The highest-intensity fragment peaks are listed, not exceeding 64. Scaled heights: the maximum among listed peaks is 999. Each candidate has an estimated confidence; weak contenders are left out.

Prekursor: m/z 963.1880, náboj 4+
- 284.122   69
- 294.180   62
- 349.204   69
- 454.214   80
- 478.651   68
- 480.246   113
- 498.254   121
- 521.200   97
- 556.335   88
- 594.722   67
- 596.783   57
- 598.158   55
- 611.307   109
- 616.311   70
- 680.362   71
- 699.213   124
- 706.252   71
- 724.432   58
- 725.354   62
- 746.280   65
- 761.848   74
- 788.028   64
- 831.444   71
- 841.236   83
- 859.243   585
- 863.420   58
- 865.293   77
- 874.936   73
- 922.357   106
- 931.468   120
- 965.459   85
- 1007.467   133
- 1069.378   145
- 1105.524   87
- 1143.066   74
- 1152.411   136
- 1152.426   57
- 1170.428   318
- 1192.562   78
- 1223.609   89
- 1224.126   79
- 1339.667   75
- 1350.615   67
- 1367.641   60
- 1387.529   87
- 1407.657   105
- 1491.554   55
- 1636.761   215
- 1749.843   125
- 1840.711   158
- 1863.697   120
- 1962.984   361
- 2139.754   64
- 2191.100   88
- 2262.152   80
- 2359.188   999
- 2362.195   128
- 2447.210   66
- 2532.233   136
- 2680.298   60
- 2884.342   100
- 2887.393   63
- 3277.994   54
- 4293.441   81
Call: C[+119.0041]PDYTC[+57.0215]PITFSSPADITILLDGSASVGSHNFDTTK (85%)
Elemental formula: C165H253N41O59S3; Calculated monoisotopic mass: 3848.7219 Da; Explained intensity: 57%; Cleavages seen: 20 of 34; Protein match: Collagen alpha-1(VI) chain (COL6A1, P12109); Residues whose order the peaks leave open: C1-Y4, P7-I8, F10-S11, D15-I16, S23-A24, V26-H29, F31-D32, T33-K35
Annotation: [(284.122, "internal-PAD"), (349.204, "y3+"), (498.254, "internal-PADIT"), (596.783, "y11++"), (598.158, "b4+"), (611.307, "y5+"), (699.213, "b5+"), (725.354, "y6+"), (761.848, "y15++"), (841.236, "b6-H2O+"), (859.243, "b6+"), (874.936, "y17++"), (931.468, "y18++"), (1069.378, "b8+"), (1105.524, "y10+"), (1152.411, "b9-H2O+"), (1170.428, "b9+"), (1192.562, "y11+"), (1223.609, "y24++"), (1350.615, "y13+"), (1407.657, "y14+"), (1491.554, "b12+"), (1962.984, "y19+"), (2191.100, "y21+"), (2262.152, "y22+"), (2359.188, "y23+"), (2680.298, "y26+")]

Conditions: The sample was taken from Homo sapiens. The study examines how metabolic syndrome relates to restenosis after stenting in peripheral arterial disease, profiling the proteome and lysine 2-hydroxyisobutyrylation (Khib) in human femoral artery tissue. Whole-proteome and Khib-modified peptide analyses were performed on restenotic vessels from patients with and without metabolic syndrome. Digestion protease: trypsin. Acquired on timsTOF Pro. Fragment peaks have been charge-reduced to 1+ wherever their charge could be determined.